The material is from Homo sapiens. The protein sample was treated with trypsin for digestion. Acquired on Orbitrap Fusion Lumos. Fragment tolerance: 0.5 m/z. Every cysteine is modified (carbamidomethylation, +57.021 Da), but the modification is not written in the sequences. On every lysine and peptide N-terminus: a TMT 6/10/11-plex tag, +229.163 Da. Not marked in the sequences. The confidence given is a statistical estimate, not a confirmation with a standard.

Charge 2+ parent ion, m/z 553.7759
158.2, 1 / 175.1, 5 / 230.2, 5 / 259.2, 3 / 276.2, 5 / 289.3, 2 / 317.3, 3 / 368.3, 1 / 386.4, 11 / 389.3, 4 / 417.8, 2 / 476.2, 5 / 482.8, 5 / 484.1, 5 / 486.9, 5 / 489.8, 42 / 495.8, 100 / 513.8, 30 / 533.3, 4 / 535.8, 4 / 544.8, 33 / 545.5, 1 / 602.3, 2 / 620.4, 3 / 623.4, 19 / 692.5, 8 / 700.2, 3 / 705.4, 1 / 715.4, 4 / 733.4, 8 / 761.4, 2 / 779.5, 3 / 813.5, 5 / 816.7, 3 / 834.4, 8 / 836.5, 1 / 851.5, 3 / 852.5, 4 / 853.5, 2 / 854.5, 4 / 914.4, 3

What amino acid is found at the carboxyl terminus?
It is arginine (R).

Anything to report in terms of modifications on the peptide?
Yes. Reportable: phosphorylation on S2.

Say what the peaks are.
| m/z | ion |
|---|---|
| 175.1 | y1 |
| 276.2 | y2 |
| 389.3 | y3 |
| 476.2 | y4 |
| 623.4 | y5 |
| 317.3 | b1 |
| 484.1 | b2 |
| 259.2 | y2-NH3 |
| 692.5 | y6-H3PO4 |
| 386.4 | b2-H3PO4 |
| 533.3 | b3-H3PO4 |
| 620.4 | b4-H3PO4 |
| 700.2 | b4-H2O |
| 733.4 | b5-H3PO4 |
| 813.5 | b5-H2O |
| 834.4 | b6-H3PO4 |
| 914.4 | b6-H2O |
| 289.3 | a1 |
| 544.8 | p-H2O++ |

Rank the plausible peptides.
1) SS[Phospho]FSITR (probable, 95%)

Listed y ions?
y1, y2, y3, y4 and y5.